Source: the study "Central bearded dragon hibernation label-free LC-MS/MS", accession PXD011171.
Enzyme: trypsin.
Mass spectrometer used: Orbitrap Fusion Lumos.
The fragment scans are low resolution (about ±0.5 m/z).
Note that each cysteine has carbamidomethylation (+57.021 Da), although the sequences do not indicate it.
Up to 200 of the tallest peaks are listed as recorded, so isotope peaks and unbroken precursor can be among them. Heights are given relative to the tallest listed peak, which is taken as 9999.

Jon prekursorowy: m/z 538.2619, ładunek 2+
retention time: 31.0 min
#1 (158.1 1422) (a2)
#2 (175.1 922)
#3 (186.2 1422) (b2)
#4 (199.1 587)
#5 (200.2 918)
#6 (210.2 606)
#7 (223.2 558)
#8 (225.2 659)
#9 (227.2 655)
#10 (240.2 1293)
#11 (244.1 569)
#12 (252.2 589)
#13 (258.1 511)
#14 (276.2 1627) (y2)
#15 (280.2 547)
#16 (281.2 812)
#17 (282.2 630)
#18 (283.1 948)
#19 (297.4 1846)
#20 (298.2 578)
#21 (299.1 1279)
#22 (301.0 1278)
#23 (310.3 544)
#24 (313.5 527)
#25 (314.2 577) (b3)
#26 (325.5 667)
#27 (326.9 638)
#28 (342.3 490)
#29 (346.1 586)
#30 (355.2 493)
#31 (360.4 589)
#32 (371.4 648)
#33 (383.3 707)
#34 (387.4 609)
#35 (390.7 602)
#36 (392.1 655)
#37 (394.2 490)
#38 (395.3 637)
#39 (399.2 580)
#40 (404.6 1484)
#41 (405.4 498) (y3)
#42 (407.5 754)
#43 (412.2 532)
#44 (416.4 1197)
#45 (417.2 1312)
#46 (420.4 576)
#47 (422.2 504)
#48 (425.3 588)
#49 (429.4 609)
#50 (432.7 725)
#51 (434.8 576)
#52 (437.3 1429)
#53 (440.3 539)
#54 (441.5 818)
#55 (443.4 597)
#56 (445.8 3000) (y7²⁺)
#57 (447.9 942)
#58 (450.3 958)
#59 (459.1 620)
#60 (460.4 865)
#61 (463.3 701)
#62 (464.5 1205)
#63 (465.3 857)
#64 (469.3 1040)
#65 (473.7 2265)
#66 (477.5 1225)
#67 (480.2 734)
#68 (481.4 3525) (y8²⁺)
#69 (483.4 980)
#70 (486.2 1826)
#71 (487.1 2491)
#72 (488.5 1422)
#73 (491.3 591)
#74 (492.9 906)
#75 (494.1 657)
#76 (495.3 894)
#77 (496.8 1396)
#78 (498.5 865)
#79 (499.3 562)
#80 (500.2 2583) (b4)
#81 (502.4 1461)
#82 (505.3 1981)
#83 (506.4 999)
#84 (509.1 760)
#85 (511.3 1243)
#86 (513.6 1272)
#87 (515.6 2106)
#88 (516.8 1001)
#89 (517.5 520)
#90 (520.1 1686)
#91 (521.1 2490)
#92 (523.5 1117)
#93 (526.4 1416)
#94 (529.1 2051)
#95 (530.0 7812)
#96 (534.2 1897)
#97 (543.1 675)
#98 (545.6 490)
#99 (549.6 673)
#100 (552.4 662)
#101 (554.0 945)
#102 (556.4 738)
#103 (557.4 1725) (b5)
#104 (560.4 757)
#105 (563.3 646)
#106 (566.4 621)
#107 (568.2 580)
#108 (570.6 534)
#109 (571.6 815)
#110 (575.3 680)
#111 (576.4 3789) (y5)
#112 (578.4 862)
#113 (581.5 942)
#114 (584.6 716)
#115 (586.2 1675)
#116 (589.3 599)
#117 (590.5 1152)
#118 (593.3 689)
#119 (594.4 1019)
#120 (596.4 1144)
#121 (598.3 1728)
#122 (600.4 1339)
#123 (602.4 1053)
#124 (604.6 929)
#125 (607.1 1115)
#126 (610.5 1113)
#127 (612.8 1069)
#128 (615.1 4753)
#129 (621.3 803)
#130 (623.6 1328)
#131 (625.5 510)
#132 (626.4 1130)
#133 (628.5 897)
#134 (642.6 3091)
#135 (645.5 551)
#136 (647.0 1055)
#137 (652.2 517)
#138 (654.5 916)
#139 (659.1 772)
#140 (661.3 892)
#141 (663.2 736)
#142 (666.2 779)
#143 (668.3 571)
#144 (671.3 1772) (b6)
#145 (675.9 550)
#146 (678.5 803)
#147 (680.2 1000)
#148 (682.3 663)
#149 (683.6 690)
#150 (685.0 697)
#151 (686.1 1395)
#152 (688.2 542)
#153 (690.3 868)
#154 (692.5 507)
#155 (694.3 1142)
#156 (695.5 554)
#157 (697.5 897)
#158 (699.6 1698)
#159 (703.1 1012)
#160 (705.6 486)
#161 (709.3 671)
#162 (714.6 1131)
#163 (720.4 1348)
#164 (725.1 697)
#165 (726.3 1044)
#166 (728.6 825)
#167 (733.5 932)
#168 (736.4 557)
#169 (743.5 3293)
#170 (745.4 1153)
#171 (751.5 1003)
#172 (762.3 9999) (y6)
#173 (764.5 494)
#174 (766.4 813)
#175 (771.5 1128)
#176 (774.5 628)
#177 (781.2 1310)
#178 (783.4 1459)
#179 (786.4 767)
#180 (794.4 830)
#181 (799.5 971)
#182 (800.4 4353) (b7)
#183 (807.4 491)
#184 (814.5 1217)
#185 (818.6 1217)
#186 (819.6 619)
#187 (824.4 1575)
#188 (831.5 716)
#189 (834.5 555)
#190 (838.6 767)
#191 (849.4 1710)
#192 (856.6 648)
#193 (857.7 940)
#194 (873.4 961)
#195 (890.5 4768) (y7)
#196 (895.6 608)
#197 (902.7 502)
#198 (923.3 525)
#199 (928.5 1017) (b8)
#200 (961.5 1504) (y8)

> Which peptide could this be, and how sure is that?
1) NAKWGNEKE: 0.99

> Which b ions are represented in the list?
b2, b3, b4, b5, b6, b7 and b8.

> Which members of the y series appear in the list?
y2, y3, y5, y6, y7 and y8.

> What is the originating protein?
Glutathione S-transferase (LOC140701302, A0ABM5G7G2), residues 233 to 241 (shared; other genes: 1).

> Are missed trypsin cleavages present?
The sequence shows 2: after K3 and K8.